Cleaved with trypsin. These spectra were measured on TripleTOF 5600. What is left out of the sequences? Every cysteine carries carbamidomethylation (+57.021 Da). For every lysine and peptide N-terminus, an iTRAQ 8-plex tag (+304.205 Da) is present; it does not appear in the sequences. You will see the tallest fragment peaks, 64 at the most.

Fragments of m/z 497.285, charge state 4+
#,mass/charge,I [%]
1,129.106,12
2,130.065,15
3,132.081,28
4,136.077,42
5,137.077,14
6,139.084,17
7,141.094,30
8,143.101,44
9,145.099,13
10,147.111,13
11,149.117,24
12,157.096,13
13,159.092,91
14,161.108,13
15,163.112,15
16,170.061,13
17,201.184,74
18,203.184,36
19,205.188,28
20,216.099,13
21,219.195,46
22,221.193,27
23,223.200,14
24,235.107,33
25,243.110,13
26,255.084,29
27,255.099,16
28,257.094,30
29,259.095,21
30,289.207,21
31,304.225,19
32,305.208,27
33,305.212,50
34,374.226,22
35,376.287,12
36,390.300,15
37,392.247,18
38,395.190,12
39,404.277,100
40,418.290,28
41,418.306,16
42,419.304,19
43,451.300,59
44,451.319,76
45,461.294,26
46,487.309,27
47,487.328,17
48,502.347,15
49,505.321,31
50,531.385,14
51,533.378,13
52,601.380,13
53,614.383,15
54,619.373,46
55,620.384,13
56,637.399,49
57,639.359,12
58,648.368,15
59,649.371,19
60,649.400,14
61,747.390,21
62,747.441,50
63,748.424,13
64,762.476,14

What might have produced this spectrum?
1. VTNQLVDFQWK (99%)

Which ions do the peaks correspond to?
b1	404.277
imm W	159.092
y1	451.319
b4	747.441
intact tag	305.212
y2	637.399
b3	619.373
b2	505.321
b2-H2O	487.309
y3-NH3	748.424
a1	376.287

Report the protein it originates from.
COMM domain-containing protein 6 (COMMD6, A0ABI7VZT1), residues 15 to 25.

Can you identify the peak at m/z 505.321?
What appears at m/z 505.321 is b2, namely the first 2 residues (VT), charge 1+.